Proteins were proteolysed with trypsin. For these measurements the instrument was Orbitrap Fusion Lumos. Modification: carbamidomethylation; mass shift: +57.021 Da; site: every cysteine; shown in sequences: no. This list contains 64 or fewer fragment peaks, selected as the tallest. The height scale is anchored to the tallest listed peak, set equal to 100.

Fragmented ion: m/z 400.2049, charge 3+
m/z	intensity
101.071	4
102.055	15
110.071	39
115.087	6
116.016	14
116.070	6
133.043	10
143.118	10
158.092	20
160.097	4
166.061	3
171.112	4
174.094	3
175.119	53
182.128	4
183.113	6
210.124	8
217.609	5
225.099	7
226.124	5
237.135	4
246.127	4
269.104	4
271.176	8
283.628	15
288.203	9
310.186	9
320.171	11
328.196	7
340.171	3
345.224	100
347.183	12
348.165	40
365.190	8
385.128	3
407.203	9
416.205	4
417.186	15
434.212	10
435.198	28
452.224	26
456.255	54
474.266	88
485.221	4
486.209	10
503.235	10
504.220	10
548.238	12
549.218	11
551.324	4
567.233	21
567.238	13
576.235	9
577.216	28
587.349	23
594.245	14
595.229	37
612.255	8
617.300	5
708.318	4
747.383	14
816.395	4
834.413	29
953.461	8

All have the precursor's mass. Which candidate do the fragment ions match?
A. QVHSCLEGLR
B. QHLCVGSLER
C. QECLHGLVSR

Best fit: A

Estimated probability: 0.99
Fragment annotation: a1 101.071; Imm-E 102.055; Imm-H 110.071; Imm-C(cam) 133.043; int. GL-CO 143.118; y1-NH3 158.092; int. GL 171.112; b3-H2O^2+ 174.094; y1 175.119; b2-H2O 210.124; b4-H2O^2+ 217.609; int. HS 225.099; int. VH 237.135; y2-NH3 271.176; y2 288.203; y3-NH3 328.196; y3 345.224; b3-H2O 347.183; b3-NH3 348.165; b3 365.190; int. HSC 385.128; b4-H2O 434.212; b4-NH3 435.198; b4 452.224; y4-H2O 456.255; y4 474.266; y5 587.349; b5-H2O 594.245; b5-NH3 595.229; b5 612.255; b6-NH3 708.318; y6 747.383; y7-H2O 816.395; y7 834.413; y8-H2O 953.461